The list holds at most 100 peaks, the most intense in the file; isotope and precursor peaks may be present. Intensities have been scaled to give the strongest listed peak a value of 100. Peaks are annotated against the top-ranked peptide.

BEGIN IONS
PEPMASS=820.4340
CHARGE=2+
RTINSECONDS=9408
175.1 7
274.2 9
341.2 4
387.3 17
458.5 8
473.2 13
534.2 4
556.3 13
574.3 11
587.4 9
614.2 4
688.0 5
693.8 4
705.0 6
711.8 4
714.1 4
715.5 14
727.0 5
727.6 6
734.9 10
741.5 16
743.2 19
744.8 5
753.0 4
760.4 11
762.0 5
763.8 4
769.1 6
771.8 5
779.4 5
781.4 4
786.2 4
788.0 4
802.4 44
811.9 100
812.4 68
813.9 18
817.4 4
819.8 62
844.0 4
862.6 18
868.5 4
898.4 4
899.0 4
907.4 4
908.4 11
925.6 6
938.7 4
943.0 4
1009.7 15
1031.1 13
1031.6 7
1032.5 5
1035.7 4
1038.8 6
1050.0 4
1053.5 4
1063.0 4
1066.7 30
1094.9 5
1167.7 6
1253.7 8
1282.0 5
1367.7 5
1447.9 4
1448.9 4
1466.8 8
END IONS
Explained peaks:
175.1: y1 +R
274.2: y2 +V
387.3: y3 +L
458.5: y4 +A
587.4: y5 +E
715.5: y6 +Q
862.6: y7 +F
1009.7: y8 +F
1066.7: y9 +G
1167.7: y10 +T
473.2: b4
574.3: b5 +T
925.6: b8 +GFF
1053.5: b9 +Q
1253.7: b11 +EA
341.2: b3-18
556.3: b5-18
614.2: b6-17
760.4: b7-18
907.4: b8-18
908.4: b8-17
1035.7: b9-18
1447.9: b13-18
Best candidate: ATWNTGFFQEALVR
Match probability: 99%
Mods: none; Molecular formula: C76H110N20O21; Precursor mass error: +23.2 ppm; Explained intensity: 31%; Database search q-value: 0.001

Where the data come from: The sample was taken from Desulfosarcina variabilis str. Montpellier. Sample conditions: strain: 3be13; material: cell pellet. Digestion protease: trypsin. Instrument used: Bruker Daltonics amaZon series. Fragments were measured at unit resolution, so match them within 0.5 m/z.